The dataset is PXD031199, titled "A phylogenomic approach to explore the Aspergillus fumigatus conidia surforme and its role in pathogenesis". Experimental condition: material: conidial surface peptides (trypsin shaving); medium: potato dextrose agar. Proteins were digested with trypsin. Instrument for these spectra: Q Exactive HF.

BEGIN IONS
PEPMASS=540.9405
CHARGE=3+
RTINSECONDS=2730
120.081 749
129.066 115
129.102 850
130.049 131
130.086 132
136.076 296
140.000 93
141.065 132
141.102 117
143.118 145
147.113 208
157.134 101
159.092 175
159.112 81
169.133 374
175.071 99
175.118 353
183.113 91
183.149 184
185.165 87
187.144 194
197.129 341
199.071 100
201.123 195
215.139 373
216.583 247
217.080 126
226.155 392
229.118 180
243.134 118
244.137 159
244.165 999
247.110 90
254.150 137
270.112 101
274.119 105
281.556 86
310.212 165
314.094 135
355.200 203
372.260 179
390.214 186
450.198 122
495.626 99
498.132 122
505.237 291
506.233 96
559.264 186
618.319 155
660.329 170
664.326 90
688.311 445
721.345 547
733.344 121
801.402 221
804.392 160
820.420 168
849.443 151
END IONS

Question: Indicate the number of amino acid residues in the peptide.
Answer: It contains 15 residues.

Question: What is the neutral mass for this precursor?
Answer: Applying (m/z − 1.00728) × 3 yields 1619.800 Da.

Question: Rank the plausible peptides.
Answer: KDSEVEIVGGSFEPK [0.99]

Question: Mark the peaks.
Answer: immonium F at 120.081; y1-H2O at 129.102; y1-NH3 at 130.086; y1 at 147.113; y2-H2O at 226.155; y2 at 244.165; y3-H2O at 355.200; b5 at 559.264; y6 at 664.326; b6 at 688.311; y7 at 721.345; b7 at 801.402; y8 at 820.420

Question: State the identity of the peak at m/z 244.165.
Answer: The annotation at m/z 244.165 is y2, which stands for the last 2 residues (PK), charge 1+.

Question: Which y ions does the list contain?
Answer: y1, y2, y6, y7 and y8.

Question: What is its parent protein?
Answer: Elongation factor Tu (Aud_008344, A0A8E0QWX0, Aspergillus udagawae), residues 281 to 295 (not unique: other genes encoding it, 3).

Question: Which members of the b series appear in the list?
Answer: b5, b6 and b7.